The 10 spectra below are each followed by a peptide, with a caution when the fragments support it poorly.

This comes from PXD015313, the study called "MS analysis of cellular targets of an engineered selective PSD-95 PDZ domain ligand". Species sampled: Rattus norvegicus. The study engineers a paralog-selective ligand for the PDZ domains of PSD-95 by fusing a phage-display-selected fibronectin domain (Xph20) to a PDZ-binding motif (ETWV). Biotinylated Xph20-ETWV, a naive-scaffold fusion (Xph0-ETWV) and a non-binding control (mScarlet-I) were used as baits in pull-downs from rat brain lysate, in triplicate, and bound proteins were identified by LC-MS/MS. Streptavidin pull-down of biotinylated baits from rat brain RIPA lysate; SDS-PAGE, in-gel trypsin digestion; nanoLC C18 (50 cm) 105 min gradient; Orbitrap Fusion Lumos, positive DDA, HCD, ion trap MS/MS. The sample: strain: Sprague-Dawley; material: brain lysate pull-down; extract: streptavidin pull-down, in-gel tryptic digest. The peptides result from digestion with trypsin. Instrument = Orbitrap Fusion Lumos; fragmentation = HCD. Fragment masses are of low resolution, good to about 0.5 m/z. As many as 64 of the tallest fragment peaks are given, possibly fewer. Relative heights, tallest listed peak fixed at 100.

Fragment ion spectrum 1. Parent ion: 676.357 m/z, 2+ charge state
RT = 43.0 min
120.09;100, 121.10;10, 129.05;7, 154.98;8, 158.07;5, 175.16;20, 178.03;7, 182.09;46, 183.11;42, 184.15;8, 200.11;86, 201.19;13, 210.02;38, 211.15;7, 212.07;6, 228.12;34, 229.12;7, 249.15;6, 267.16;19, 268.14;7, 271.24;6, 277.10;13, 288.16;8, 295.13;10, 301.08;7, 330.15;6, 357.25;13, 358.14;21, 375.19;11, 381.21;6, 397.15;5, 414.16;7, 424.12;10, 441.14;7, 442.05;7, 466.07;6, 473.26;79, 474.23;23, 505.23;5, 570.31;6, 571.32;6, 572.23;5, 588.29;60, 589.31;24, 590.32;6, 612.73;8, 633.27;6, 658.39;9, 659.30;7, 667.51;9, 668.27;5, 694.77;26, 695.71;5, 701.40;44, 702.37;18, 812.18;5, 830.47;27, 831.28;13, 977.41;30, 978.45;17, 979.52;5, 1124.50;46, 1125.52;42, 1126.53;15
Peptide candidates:
- QVFFELN[+0.9840]GQLR (confidence 90%)
- QVFFELNGQ[+0.9840]LR (confidence 5%)
The doubt is over which residue is modified.
Formula: C62H94N16O18
Monoisotopic mass: 1350.6932 Da
Neutral mass: 1350.699 Da
Fragment assignments for the leading candidate:
120.09  immonium F
200.11  a2
473.26  y4
588.29  y5
1124.50  y9
701.40  y6
210.02  b2-H2O
228.12  b2
977.41  y8
830.47  y7
589.31  y5 iso1
474.23  y4 iso1
358.14  b3-NH3
175.16  y1
702.37  y6 iso1
978.45  y8 iso1
357.25  b3-H2O
831.28  y7 iso1
375.19  b3
295.13  y5++
667.51  precursor-H2O++
288.16  y2
571.32  y5-NH3
570.31  y5-H2O
271.24  y2-NH3
633.27  b5-H2O
158.07  y1-NH3
505.23  b4-NH3

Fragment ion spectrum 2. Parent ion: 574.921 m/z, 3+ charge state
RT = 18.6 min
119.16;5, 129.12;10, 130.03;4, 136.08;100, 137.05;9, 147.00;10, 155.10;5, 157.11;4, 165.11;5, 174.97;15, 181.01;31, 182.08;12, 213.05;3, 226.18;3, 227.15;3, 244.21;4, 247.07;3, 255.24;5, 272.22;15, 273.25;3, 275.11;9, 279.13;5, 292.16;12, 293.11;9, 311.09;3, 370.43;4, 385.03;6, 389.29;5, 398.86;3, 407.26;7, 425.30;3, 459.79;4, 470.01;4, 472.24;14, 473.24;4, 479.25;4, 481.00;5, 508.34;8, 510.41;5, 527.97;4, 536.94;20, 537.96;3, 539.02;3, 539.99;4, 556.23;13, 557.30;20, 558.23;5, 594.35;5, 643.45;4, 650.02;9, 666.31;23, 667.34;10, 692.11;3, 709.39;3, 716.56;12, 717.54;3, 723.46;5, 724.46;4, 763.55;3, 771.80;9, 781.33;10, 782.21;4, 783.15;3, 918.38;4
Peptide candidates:
- YQDEDGPHDH[+57.0215]SLPR (confidence 70%)
Neutral mass: 1721.741 Da
Fragment assignments:
136.08  immonium Y
666.31  y5
536.94  y9++
272.22  y2
174.97  y1
472.24  y4
716.56  y12++
292.16  b2
781.33  y6
667.34  y5 iso1
771.80  y13-NH3++ or y13-H2O++
650.02  y11-H2O++
275.11  b2-NH3
407.26  b3
594.35  y10++
918.38  y7
459.79  y7++
782.21  y6 iso1
473.24  y4 iso1

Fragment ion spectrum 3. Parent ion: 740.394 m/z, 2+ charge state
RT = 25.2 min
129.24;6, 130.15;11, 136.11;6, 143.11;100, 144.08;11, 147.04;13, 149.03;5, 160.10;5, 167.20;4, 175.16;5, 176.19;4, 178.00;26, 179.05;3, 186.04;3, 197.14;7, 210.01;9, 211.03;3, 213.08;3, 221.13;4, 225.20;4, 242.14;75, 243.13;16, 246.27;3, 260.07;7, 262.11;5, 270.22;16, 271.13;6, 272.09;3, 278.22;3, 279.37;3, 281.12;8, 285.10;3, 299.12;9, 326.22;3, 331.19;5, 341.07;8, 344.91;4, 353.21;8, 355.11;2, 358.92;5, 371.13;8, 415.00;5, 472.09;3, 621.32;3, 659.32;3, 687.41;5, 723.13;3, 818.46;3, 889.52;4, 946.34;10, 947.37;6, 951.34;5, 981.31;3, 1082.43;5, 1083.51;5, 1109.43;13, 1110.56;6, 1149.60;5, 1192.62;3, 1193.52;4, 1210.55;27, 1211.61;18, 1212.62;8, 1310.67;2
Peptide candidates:
- [+57.0215]-LVTYGSDRAEALK (confidence 70%)
Neutral mass: 1478.773 Da
Fragment assignments:
143.11  a1
242.14  a2
1210.55  y11
1211.61  y11 iso1
270.22  b2
147.04  y1
1109.43  y10
130.15  y1-NH3
946.34  y9
353.21  b3-H2O
371.13  b3
260.07  y2
1110.56  y10 iso1
947.37  y9 iso1
136.11  immonium Y
687.41  y6
1149.60  b10
331.19  y3
1193.52  y11-NH3
889.52  y8

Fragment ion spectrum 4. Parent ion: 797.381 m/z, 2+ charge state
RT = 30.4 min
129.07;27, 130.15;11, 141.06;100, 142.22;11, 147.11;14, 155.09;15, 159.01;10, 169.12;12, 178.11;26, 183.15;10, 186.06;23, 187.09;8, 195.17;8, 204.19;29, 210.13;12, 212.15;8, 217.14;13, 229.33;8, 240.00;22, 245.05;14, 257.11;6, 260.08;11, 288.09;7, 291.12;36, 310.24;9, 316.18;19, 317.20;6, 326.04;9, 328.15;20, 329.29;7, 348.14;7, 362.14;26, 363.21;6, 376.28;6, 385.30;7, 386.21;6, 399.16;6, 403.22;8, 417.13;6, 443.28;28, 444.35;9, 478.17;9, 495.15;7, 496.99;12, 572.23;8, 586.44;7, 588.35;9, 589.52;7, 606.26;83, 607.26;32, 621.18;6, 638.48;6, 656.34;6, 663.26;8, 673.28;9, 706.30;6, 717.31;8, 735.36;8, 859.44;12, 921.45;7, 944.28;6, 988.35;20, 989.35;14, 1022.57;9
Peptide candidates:
- [+57.0215]-KAADETWEPFASGK (confidence 65%)
- K[+57.0215]AADETWEPFASGK (confidence 20%)
The doubt is over which residue is modified.
Neutral mass: 1592.747 Da
Fragment assignments for the leading candidate:
606.26  y6
291.12  y3
607.26  y6 iso1
204.19  y2
443.28  b4
129.07  y1-H2O
362.14  y4
186.06  b1
240.00  b2-NH3
988.35  b8
328.15  b3
989.35  b8 iso1
147.11  y1
859.44  b7
159.01  immonium W
444.35  b4 iso1
588.35  y6-H2O
673.28  b6
310.24  b3-H2O
1022.57  y9
735.36  y7
572.23  b5
717.31  y7-H2O
921.45  y8
363.21  y4 iso1
656.34  b6-NH3
257.11  b2

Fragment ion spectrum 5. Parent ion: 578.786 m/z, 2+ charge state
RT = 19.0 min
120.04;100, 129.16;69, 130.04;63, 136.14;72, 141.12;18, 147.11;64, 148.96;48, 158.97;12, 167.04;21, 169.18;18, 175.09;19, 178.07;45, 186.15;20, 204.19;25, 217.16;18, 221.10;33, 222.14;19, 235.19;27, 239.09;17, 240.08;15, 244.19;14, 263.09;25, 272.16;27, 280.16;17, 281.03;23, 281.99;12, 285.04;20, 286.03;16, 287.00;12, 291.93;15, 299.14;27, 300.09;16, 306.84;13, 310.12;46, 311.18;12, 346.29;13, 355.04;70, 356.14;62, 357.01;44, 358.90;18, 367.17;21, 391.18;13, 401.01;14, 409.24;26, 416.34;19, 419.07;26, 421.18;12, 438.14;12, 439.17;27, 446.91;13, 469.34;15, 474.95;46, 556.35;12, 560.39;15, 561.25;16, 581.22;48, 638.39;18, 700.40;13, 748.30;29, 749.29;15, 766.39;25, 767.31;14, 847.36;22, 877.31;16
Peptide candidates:
- FDQK[+57.0215]GDVYK (confidence 60%)
- FDQKGD[+57.0215]VYK (confidence 15%)
The doubt is over which residue is modified.
Neutral mass: 1155.557 Da
Fragment assignments for the leading candidate:
136.14  immonium Y
129.16  y1-H2O
147.11  y1
581.22  y5
310.12  y2
748.30  b6
235.19  a2
409.24  y3
766.39  y6
263.09  b2
847.36  b7
749.29  b6 iso1
767.31  y6 iso1
391.18  b3

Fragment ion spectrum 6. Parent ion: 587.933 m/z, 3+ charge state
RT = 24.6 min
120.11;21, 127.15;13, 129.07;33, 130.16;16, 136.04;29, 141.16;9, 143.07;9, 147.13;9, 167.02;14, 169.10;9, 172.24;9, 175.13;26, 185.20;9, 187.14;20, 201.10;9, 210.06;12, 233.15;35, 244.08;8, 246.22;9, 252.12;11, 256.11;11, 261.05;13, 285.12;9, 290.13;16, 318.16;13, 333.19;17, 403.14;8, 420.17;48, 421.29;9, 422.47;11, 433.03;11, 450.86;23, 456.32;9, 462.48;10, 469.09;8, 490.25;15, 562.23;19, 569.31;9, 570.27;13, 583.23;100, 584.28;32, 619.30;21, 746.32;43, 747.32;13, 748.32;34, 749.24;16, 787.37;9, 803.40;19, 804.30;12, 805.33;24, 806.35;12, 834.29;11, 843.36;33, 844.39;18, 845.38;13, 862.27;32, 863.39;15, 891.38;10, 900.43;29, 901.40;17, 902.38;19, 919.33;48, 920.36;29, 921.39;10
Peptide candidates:
- [+57.0215]-RFEEEGNPYYSSAR (confidence 30%)
- RFE[+57.0215]EEGNPYYSSAR (confidence 20%)
- RFEE[+57.0215]EGNPYYSSAR (confidence 10%)
- RFEEE[+57.0215]GNPYYSSAR (confidence 10%)
The doubt is over which residue is modified.
Neutral mass: 1760.777 Da
Fragment assignments for the leading candidate:
583.23  y5
919.33  b7
420.17  y4
746.32  y6
748.32  b5
843.36  y7
584.28  y5 iso1
920.36  b7 iso1
136.04  immonium Y
175.13  y1
805.33  b6
619.30  b4
120.11  immonium F
844.39  y7 iso1
333.19  y3
749.24  b5 iso1
490.25  b3
747.32  y6 iso1
806.35  b6 iso1
422.47  y7++
421.29  y4 iso1
246.22  y2
403.14  y4-NH3 or b6++

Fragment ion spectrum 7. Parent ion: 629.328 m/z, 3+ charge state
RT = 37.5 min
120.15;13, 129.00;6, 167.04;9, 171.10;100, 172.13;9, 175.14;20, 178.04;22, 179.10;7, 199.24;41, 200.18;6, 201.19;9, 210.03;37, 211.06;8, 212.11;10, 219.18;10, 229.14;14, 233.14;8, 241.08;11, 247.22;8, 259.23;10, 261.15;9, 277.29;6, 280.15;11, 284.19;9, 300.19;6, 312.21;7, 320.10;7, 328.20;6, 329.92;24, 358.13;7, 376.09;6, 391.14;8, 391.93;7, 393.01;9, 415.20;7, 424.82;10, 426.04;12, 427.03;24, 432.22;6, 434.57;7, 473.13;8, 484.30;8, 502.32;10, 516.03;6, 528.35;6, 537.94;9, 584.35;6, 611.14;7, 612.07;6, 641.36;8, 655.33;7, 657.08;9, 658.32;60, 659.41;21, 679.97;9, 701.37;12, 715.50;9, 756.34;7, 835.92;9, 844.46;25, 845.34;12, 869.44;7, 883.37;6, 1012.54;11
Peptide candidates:
- VVEEAPS[+27.9949]IFLDPETRR (confidence 35%)
Neutral mass: 1884.962 Da
Fragment assignments:
171.10  a2
658.32  y5
199.24  b2
844.46  y14++
329.92  y5++
659.41  y5 iso1
175.14  y1
120.15  immonium F
679.97  y11++
715.50  y12++
641.36  y5-NH3
756.34  y6-NH3
869.44  y7-NH3
328.20  b3
528.35  b5
432.22  y3
300.19  a3

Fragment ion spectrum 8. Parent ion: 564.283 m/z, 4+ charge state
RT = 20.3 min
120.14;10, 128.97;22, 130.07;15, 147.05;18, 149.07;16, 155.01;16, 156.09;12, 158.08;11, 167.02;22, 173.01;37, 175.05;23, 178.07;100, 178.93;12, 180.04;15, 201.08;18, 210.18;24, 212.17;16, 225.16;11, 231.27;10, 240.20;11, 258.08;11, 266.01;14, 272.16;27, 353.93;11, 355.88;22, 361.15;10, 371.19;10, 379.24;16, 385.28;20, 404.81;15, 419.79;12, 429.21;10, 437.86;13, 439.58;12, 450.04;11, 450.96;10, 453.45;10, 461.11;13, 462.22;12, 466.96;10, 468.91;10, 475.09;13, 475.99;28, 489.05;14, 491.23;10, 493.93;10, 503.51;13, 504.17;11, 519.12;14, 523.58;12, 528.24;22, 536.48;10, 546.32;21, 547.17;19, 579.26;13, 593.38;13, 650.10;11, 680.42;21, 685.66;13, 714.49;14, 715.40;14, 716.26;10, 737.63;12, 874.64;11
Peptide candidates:
- LSSGQHGLVSNQGDH[+57.0215]SAHLPR (confidence 55%)
- LSSGQHGLVSNQGDHSAH[+57.0215]LPR (confidence 20%)
The doubt is over which residue is modified.
Neutral mass: 2253.103 Da
Fragment assignments for the leading candidate:
173.01  a2 or b4++
272.16  y2
175.05  y1
680.42  y6
385.28  y3
201.08  b2
593.38  y5
158.08  y1-NH3

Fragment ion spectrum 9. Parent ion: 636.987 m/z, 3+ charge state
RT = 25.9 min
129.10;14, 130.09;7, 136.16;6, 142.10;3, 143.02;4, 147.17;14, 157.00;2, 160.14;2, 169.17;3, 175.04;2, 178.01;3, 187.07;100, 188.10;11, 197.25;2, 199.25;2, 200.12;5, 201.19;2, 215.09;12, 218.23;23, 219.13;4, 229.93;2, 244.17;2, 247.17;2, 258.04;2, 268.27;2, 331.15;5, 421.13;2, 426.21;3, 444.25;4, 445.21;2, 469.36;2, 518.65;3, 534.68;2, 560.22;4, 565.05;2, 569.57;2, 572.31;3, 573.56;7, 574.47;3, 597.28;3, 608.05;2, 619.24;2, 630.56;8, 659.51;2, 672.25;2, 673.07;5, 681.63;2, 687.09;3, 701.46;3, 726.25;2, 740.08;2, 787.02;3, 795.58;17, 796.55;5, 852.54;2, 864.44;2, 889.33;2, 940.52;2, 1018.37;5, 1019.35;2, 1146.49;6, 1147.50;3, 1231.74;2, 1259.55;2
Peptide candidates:
- RSC[+57.0215]ETKAEGQLTLEGTK selected as M+1 (confidence 35%)
Neutral mass: 1907.939 Da (M+1 peak)
Fragment assignments:
129.10  a1 or y1-H2O
147.17  y1
1146.49  y11
244.17  b2

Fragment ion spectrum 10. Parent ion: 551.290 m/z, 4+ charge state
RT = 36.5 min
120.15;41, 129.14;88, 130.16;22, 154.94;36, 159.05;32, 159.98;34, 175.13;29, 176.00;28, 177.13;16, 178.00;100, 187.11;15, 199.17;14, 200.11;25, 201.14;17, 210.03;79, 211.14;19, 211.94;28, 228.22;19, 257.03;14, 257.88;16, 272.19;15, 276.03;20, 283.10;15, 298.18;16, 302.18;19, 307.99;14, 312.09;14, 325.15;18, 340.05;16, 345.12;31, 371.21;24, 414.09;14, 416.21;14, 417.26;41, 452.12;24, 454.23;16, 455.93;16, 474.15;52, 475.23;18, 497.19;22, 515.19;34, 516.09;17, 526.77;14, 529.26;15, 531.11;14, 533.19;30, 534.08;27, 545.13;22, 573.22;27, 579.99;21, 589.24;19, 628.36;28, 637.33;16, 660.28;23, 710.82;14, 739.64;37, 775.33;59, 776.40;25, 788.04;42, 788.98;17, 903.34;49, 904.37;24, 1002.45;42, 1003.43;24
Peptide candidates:
- AKVN[+0.9840]TIPGFDGVVKDADEAVR (confidence 95%)
Formula: C96H156N26O33
Monoisotopic mass: 2201.1328 Da
Neutral mass: 2201.131 Da
Fragment assignments:
775.33  y7
474.15  y4
903.34  y8
1002.45  y9
788.04  y15++
120.15  immonium F
739.64  y14++
515.19  b5
345.12  y3
175.13  y1
628.36  b6 or y12-H2O++
200.11  b2
776.40  y7 iso1
1003.43  y9 iso1
452.12  y8++
904.37  y8 iso1
660.28  y6
497.19  b5-H2O
579.99  y11++
589.24  y5
475.23  y4 iso1
637.33  y12++
710.82  y13++
414.09  b4